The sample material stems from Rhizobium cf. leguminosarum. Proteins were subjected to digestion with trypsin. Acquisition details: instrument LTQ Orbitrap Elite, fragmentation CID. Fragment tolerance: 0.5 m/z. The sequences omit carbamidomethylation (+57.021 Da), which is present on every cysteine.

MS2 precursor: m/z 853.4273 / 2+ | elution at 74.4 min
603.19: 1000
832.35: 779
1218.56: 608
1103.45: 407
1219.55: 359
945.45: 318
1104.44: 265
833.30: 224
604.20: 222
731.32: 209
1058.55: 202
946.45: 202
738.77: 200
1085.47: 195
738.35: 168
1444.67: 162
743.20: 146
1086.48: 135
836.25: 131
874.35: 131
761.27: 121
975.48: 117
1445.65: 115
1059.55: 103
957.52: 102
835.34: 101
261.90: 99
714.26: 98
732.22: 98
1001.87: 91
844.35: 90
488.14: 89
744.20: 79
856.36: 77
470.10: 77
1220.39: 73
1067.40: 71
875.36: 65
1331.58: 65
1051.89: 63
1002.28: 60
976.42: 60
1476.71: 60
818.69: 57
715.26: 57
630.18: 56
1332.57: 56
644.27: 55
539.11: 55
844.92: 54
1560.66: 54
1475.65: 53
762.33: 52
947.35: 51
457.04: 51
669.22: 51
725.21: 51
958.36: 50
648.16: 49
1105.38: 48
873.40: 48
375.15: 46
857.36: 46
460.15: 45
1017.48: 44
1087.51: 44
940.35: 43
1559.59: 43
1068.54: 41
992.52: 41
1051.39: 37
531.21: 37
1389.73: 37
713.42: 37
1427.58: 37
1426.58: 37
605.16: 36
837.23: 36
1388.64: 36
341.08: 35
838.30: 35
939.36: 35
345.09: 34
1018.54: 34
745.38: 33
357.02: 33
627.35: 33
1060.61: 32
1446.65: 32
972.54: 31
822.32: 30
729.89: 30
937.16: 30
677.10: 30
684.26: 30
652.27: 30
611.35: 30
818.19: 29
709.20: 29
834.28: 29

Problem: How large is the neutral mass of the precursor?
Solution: (m/z − 1.00728) × 2 = 1704.840 Da.

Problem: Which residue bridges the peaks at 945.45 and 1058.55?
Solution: Observed difference: 113.10. Matching residue: leucine or isoleucine (L/I). Residue mass: 113.08.

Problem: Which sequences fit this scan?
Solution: TESGICLITQPMIDK
Chance of being right: 99%

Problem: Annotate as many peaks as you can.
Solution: 261.90 (y2), 460.15 (a5), 470.10 (b5-H2O), 488.14 (b5), 603.19 (y5), 604.20 (y5 isotope), 630.18 (b6-H2O), 648.16 (b6), 714.26 (y6-NH3), 715.26 (y6-NH3 isotope), 731.32 (y6), 732.22 (y6 isotope), 738.77 (y13^2+), 743.20 (b7-H2O), 744.20 (b7-H2O isotope), 761.27 (b7), 762.33 (b7 isotope), 832.35 (y7), 833.30 (y7 isotope), 844.35 (prec-H2O^2+), 856.36 (b8-H2O), 857.36 (b8-H2O isotope), 874.35 (b8), 875.36 (b8 isotope), 945.45 (y8), 946.45 (y8 isotope), 957.52 (b9-H2O), 958.36 (b9-H2O isotope), 975.48 (b9), 976.42 (b9 isotope), 1058.55 (y9), 1059.55 (y9 isotope), 1085.47 (b10-H2O), 1103.45 (b10), 1104.44 (b10 isotope), 1218.56 (y10), 1219.55 (y10 isotope), 1388.64 (y12), 1389.73 (y12 isotope), 1426.58 (b13-H2O), 1427.58 (b13-NH3), 1444.67 (b13), 1445.65 (b13 isotope), 1475.65 (y13), 1476.71 (y13 isotope), 1559.59 (b14)

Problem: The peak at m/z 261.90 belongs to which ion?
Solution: m/z 261.90 is due to y2, that is, the last 2 residues (DK), charge 1+.

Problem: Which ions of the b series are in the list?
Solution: b5, b6, b7, b8, b9, b10, b13 and b14.

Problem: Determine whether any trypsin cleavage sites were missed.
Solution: The peptide contains none.

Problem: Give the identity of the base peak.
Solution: The identity of the m/z 603.19 peak is y5: the last 5 residues (PMIDK), charge 1+.